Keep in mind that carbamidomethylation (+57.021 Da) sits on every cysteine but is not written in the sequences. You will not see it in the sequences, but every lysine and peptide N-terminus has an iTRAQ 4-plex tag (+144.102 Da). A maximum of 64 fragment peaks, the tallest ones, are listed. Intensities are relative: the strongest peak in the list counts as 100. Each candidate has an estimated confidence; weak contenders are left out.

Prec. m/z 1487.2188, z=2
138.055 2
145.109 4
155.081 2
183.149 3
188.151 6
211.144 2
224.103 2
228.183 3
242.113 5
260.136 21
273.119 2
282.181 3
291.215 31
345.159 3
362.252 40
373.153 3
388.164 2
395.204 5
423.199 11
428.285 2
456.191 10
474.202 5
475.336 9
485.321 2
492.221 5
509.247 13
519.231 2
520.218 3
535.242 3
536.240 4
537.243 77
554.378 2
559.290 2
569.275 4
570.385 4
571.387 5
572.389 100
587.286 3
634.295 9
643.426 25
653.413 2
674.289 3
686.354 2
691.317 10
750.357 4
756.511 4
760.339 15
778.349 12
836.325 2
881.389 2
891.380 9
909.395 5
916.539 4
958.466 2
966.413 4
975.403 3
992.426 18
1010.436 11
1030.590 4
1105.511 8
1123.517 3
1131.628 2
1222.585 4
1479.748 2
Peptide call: DYNPGSMTIVSNASCTTNCLAPLAK
Assignment confidence: secure, 99%
PTMs: only the fixed ones | Theoretical neutral mass: 2972.4285 Da | Error: -1.8 ppm | Share of listed intensity explained: 88% | Cleavages seen: 20 of 24 | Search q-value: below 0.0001 | Protein match: Glyceraldehyde-3-phosphate dehydrogenase, testis-specific (Gapdhs, Q64467) | Location: 242-266 | Protein's organism: Mus musculus
Fragment assignments: y_1 291.215; y_2 362.252; y_3 475.336; y_4 572.389; y_5 643.426; y_6 756.511; y_7 916.539; y_8 1030.590; y_9 1131.628; y_12 1479.748; b_1 260.136; b_2 423.199; b_3 537.243; b_4 634.295; b_5 691.317; b_6 778.349; b_7 909.395; b_8 1010.436; b_9 1123.517; b_10 1222.585; y_4-18 554.378; b_3-18 519.231; b_3-17 520.218; b_5-17 674.289; b_6-18 760.339; b_7-18 891.380; b_8-18 992.426; b_9-18 1105.511; a_2 395.204; a_3 509.247; a_6 750.357; a_7 881.389; internal-PG 155.081; internal-PL-28 183.149; internal-PL 211.144; internal-PGS-18 224.103; internal-PGS 242.113; internal-SNA 273.119; internal-LAP 282.181; internal-CLA 345.159; internal-PGSM 373.153; internal-NCL 388.164; internal-PGSMT 474.202; internal-PGSMTI 587.286; cleaved tag 145.109

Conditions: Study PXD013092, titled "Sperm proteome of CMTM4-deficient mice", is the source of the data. The analysed material came from Mus musculus. Recorded for this sample: material: sperm; itraq mix: Cmtm4 knockout and wild type. Protease: trypsin. The data come from Q Exactive.